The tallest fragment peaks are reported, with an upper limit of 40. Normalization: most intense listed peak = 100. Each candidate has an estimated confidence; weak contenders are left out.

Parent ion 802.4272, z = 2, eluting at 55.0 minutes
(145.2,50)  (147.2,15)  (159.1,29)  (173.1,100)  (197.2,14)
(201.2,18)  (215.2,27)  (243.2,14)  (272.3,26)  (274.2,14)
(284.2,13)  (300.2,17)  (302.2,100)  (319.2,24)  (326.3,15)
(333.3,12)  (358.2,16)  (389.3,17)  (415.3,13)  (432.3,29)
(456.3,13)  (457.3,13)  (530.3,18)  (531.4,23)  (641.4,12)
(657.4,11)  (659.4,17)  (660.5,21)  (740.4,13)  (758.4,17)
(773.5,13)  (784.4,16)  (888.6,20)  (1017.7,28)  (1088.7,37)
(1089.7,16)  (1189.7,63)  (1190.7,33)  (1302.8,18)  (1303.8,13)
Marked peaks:
- 147.2: y1 +K
- 319.2: y3 +TA
- 432.3: y4 +L
- 531.4: y5 +V
- 660.5: y6 +E
- 773.5: y7 +I
- 888.6: y8 +D
- 1017.7: y9 +E
- 1088.7: y10 +A
- 1189.7: y11 +T
- 1302.8: y12 +I
- 173.1: b2 +TA
- 302.2: b3 +E
- 415.3: b4 +I
- 201.2: y2-NH3
- 284.2: b3-H2O
- 145.2: a2
- 274.2: a3
- 1089.7: y10 iso1
- 1190.7: y11 iso1
- 1303.8: y12 iso1
Top hit: TAEITAEDIEVLTAK
Assignment confidence: 99%
Precursor error: +2.9 ppm
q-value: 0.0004
Organism: Trypanosoma brucei
Neutral mass: 1602.840 Da
Residues the ladder does not order: T1-A2, T13-A14

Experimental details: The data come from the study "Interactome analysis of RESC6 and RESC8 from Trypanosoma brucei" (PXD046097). Source species: Trypanosoma brucei. Sample details: strain: procyclic form 29-13; material: mitochondrial extract; extract: streptavidin pulldown of biotinylated proteins; genotype: RESC8-TurboID, RESC14 RNAi. Proteins were cut into peptides with trypsin. Instrument used: Orbitrap Fusion Lumos. Fragmentation used: HCD. Low-resolution MS/MS; allow 0.5 m/z on fragment masses.